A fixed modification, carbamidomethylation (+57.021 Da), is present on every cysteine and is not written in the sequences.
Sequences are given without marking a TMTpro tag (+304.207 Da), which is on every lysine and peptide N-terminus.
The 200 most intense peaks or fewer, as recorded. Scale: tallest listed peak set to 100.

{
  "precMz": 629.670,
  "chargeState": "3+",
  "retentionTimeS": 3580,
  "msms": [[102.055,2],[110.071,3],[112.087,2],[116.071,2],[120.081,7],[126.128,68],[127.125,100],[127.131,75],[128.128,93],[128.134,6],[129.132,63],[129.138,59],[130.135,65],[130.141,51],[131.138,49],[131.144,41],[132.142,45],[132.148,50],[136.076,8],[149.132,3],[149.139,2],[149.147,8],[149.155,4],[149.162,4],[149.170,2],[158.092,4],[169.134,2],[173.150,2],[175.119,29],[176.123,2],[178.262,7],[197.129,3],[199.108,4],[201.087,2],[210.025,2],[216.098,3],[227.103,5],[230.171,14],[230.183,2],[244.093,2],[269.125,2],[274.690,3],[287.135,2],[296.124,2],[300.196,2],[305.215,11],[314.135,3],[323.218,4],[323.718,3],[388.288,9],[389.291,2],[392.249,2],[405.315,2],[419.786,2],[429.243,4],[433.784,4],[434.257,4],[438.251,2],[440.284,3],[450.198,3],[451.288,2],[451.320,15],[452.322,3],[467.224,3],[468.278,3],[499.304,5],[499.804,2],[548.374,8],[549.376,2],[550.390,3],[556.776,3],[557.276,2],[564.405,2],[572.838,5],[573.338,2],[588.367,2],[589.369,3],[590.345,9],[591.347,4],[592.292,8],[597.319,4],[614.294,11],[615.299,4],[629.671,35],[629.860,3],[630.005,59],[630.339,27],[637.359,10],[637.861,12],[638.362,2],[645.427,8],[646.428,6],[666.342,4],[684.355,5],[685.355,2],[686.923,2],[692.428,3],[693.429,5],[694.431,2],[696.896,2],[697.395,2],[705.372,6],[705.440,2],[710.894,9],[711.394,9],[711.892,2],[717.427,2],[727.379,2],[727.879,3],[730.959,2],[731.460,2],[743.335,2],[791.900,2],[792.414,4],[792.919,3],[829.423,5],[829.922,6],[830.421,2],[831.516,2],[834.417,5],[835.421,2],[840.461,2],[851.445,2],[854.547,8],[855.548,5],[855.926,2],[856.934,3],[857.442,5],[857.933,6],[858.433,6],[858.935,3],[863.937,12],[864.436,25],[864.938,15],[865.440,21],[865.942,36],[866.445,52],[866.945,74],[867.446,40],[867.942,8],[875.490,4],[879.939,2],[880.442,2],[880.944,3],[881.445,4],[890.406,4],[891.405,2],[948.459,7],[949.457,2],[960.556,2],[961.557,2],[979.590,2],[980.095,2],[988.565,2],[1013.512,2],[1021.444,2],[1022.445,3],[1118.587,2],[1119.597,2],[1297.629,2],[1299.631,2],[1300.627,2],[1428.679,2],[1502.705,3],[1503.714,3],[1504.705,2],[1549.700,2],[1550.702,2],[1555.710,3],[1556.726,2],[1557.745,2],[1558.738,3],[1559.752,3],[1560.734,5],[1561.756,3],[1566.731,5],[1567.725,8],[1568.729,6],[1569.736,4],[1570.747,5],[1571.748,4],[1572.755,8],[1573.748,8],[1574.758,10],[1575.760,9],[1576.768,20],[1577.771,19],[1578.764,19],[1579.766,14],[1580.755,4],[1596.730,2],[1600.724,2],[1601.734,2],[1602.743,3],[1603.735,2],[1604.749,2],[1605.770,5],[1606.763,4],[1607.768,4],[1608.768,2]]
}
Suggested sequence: EKMFEFYER (prob. 0.99)
Chemical formula: C75[13C]14H133N15[15N]4O23S
Calculated monoisotopic mass: 1885.9894 Da
Bonds covered: 7 of 8
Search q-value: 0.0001
Protein: NADH dehydrogenase [ubiquinone] iron-sulfur protein 2, mitochondrial (Ndufs2, Q91WD5)
Protein positions: 208-216
Marked peaks: 175.12 [y1]; 467.22 [y3]; 614.29 [y4]; 743.34 [y5]; 890.41 [y6]; 1021.44 [y7]; 727.38 [y8++]; 434.26 [b1]; 433.78 [b2++]; 499.30 [b3++]; 572.84 [b4++]; 637.36 [b5++]; 710.89 [b6++]; 158.09 [y1-NH3]; 287.14 [y2-NH3]; 450.20 [y3-NH3]; 979.59 [b3-H2O]; 629.67 [p+++]; 102.06 [immonium E]; 112.09 [immonium R-NH3]; 120.08 [immonium F]; 136.08 [immonium Y]; 305.22 [whole tag]; 126.13 [reporter ion]; 127.13 [reporter ion]; 127.13 [reporter ion]; 128.13 [reporter ion]; 128.13 [reporter ion]; 129.13 [reporter ion]; 129.14 [reporter ion]; 130.14 [reporter ion]; 130.14 [reporter ion]; 131.14 [reporter ion]; 131.14 [reporter ion]; 132.14 [reporter ion]; 132.15 [reporter ion]; 176.12 [y1 isotope]; 499.80 [b3++ isotope]; 573.34 [b4++ isotope]; 615.30 [y4 isotope]; 630.01 [p+++ isotope]; 630.34 [p+++ 2nd isotope]; 637.86 [b5++ isotope]; 638.36 [b5++ 2nd isotope]; 711.39 [b6++ isotope]; 711.89 [b6++ 2nd isotope]; 891.41 [y6 isotope]; 1022.45 [y7 isotope]

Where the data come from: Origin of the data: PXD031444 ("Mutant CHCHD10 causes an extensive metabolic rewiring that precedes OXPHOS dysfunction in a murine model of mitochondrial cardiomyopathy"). Sample from Mus musculus. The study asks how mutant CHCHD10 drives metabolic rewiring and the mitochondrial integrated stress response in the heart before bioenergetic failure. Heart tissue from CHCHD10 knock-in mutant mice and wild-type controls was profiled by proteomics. Recorded for this sample: material: heart. Digestion: trypsin. Spectra from Orbitrap Fusion Lumos, fragmentation method HCD.